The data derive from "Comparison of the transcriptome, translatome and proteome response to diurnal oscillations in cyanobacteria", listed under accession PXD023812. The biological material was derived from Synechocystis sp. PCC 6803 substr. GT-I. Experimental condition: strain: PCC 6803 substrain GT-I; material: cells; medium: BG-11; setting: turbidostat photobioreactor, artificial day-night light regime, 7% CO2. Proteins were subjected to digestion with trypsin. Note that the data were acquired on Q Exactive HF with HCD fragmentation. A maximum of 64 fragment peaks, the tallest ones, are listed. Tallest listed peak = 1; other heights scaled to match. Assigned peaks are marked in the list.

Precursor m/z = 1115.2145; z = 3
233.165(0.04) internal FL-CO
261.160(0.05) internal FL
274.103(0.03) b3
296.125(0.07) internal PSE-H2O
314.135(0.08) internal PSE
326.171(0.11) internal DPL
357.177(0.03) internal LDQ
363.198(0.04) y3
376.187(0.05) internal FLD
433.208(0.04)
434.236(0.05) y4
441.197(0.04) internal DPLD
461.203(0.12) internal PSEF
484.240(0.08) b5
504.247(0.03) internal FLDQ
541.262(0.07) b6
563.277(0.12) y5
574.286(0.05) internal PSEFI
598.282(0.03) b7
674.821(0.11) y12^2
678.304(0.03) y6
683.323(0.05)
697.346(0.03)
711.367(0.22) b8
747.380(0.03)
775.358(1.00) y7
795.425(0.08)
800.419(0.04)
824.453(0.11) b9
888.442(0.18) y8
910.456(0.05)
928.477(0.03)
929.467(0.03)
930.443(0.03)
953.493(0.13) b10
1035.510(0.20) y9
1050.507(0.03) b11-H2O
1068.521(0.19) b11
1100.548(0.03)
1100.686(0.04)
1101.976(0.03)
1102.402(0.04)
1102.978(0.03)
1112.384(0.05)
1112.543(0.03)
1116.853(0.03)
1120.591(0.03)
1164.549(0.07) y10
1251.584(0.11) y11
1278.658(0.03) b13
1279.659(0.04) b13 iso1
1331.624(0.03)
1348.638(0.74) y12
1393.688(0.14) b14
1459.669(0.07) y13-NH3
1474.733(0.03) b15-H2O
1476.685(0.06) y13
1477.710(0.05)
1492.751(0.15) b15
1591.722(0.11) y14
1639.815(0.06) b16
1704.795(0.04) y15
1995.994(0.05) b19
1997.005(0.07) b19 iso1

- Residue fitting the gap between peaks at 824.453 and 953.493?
  Subtraction gives 129.040, which matches the residue mass of glutamate (E) (129.043).

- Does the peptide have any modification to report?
  Negative.

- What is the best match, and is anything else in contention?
  TGDPLGGLLEDPLDVFLDQPSEFIPDEATSR
How sure: 0.99
Close rivals: none

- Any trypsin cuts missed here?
  None were missed.

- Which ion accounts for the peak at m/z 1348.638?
  m/z 1348.638 is labelled y12, which refers to the last 12 residues (PSEFIPDEATSR), charge 1+.